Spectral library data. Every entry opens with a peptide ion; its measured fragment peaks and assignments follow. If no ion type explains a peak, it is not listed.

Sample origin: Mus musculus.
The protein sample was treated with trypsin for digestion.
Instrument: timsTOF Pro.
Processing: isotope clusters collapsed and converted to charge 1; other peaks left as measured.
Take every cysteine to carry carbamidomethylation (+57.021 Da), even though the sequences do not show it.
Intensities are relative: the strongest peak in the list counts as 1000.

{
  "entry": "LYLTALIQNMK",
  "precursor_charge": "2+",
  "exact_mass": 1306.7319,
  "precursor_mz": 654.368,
  "peak_mz": [277.152, 374.148, 390.237, 392.191, 459.759, 469.272, 503.222, 520.253, 633.329, 657.397, 746.417, 817.451, 900.482, 918.506, 1031.586],
  "RelativeIntensity": [326, 97, 59, 284, 62, 71, 148, 170, 504, 71, 365, 344, 152, 1000, 451],
  "label": ["b2", "int QNM", "b3", "y3", "y8++", "int LIQN", "y4-NH3", "y4", "y5", "b6-H2O", "y6", "y7", "y8-H2O", "y8", "y9"]
}
Confidence in the match: 0.99